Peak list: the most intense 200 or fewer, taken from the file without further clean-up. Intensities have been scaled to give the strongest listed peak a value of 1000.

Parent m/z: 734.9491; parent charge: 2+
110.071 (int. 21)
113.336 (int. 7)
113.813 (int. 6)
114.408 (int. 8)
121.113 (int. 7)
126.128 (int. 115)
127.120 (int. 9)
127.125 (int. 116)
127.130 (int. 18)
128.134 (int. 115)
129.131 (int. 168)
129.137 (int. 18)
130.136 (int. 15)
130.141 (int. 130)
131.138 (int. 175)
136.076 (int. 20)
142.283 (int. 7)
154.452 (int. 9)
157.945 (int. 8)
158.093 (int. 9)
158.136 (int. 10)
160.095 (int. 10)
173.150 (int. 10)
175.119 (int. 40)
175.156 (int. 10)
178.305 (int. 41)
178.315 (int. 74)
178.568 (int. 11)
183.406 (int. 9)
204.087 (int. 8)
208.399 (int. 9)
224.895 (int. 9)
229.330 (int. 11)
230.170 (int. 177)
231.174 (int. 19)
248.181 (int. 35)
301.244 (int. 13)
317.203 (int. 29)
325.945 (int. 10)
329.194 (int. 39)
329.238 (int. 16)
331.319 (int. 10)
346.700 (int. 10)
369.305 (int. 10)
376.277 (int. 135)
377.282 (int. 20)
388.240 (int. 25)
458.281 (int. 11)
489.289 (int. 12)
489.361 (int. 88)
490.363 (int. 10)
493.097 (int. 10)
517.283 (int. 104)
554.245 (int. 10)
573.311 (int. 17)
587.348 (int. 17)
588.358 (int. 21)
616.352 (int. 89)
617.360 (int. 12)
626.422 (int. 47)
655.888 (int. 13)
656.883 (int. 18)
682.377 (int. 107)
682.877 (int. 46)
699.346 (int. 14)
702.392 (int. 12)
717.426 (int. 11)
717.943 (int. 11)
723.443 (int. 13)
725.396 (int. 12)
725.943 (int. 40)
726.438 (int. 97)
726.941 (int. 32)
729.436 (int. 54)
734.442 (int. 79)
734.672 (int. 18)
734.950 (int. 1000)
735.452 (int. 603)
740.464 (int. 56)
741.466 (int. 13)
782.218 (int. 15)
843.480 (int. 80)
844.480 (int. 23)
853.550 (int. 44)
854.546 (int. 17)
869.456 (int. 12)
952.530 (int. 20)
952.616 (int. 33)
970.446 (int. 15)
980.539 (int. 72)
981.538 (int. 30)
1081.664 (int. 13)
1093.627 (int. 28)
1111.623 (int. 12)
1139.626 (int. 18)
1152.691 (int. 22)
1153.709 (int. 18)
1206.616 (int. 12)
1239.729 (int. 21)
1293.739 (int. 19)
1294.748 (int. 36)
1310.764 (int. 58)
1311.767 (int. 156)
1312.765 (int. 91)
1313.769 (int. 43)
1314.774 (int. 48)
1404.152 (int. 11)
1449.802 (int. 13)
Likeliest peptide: (tmt)-SAEVINHLK(tmt) (99%)
Mods: a TMT 6/10/11-plex tag on the N-terminus and a TMT 6/10/11-plex tag on K9
Elemental formula: C60[13C]8H115N15[15N]2O18
Monoisotopic mass: 1467.8815 Da
Mass error: +1.5 ppm
Cleavages seen: 8 of 8
Precursor neutral mass: 1467.884 Da
Order not fixed by the main ion series: none
Peak identities:
376.277  y1
489.361  y2
626.422  y3
740.464  y4
853.550  y5
952.616  y6
1081.664  y7
1152.691  y8
317.203  b1
388.240  b2
517.283  b3
616.352  b4
729.436  b5
843.480  b6
980.539  b7
1093.627  b8
723.443  y4-NH3
489.289  a3
588.358  a4
725.943  precursor-H2O 2+
726.438  precursor-NH3 2+
734.950  precursor 2+
110.071  immonium H
230.170  intact tag
126.128  reporter ion
127.120  reporter ion
127.125  reporter ion
127.130  reporter ion
128.134  reporter ion
129.131  reporter ion
129.137  reporter ion
130.136  reporter ion
130.141  reporter ion
131.138  reporter ion
231.174  intact tag iso1
377.282  y1 iso1
490.363  y2 iso1
617.360  b4 iso1
726.941  precursor-NH3 2+ iso1
735.452  precursor 2+ iso1
741.466  y4 iso1
844.480  b6 iso1
854.546  y5 iso1
981.538  b7 iso1

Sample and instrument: The sample derives from Arabidopsis thaliana. The sample: strain: Col-4; material: seedlings; genotype: wild type; medium: half-strength Murashige and Skoog, 1% sucrose, agar; fraction: 5. Enzyme: trypsin. Acquisition: HCD on Orbitrap Fusion Lumos.